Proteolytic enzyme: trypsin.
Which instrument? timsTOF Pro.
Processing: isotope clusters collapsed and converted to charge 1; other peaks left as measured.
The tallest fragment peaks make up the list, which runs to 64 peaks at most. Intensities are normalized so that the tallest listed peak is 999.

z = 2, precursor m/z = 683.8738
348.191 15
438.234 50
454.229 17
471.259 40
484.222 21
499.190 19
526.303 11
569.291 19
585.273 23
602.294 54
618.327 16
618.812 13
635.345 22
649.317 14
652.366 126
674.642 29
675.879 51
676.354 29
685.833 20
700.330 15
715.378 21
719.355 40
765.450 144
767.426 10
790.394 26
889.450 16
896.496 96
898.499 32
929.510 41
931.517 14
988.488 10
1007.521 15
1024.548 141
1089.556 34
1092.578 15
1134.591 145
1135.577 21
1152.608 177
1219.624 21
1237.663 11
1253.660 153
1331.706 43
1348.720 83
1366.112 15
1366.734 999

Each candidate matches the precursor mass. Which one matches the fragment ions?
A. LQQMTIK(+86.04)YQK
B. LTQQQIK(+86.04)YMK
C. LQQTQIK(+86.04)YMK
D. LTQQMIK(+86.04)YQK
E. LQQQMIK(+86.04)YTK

The answer is D. Matched b and y ions per candidate: 8 for A, 5 for B, 3 for C, 12 for D and 1 for E.

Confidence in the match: fairly confident
Matched peaks: 438.234 y3; 652.366 y4; 765.450 y5; 896.496 y6; 1024.548 y7; 1152.608 y8; 1253.660 y9; 471.259 b4; 602.294 b5; 715.378 b6; 929.510 b7; 1092.578 b8; 635.345 y4-NH3; 1007.521 y7-NH3; 1135.577 y8-NH3; 618.327 y9-H2O²⁺; 618.812 y9-NH3²⁺; 454.229 b4-NH3; 585.273 b5-NH3; 1366.734 prec